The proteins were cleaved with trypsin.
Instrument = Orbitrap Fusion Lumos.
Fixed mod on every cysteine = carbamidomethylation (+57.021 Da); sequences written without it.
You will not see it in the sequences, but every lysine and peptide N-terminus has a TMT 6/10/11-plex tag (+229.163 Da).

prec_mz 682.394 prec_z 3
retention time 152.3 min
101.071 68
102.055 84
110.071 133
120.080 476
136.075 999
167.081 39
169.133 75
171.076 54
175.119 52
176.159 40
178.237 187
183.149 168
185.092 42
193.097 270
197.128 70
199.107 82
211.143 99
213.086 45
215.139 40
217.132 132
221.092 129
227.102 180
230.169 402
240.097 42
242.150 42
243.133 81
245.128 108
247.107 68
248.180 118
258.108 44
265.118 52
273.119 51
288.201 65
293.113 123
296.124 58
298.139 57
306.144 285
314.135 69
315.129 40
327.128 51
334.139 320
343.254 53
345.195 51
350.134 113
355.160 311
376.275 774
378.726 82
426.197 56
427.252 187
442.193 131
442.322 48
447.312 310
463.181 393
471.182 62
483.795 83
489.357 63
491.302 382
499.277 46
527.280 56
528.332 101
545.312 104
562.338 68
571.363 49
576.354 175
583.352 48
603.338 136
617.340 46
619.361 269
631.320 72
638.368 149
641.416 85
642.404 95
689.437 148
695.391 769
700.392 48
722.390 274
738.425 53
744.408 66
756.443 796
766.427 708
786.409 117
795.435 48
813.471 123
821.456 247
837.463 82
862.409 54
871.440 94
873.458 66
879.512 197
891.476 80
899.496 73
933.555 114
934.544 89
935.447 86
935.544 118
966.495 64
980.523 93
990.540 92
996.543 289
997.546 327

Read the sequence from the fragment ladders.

The precursor sits at m/z 682.394 with charge 3+, so the neutral mass is 2044.160 Da.

y ladder (C-terminus first), start = water + proton (19.018):
y1 376.275: +357.257 = K(+229.16)
y2 447.312: +71.037 = A
y3 562.338: +115.026 = a mass that would fit D
y4 619.361: +57.023 = G
y5 766.427: +147.066 = F
y6 837.463: +71.036 = A
What remains between the final y ion and the whole peptide (MH+)? 1207.70 = a gap (residues unknown)

b series (read from the N-terminus; start 1.007, a proton):
b1 343.254: +342.247 = L/I with the terminal +229.16
b2 442.322: +99.068 = V
b3 571.363: +129.041 = E
b4 642.404: +71.041 = A
b5 756.443: +114.039 = N

Across the two ladders, b 756.443 to the complement of y 837.463: 452.27 = a gap (residues unknown)

So far the sequence reads LVEAN<gap 452.27>AFG<gap 115.026>AK, with masses in place of the unread parts. L is written for L/I.

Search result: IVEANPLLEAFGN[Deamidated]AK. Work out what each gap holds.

Gap 452.27 -> PLLE (452.263)
Gap 115.026 -> N[Deamidated] (115.027)
Peptide mass: 2044.161 Da (calculated).

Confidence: 99%
Peak annotations:
102.055 Imm-E
120.080 Imm-F
230.169 tag ion
315.129 int(EAN)
343.254 b1
376.275 y1
427.252 int(LLEA)
442.322 b2
447.312 y2
545.312 y3-NH3
562.338 y3
571.363 b3
619.361 y4
642.404 b4
756.443 b5
766.427 y5
837.463 y6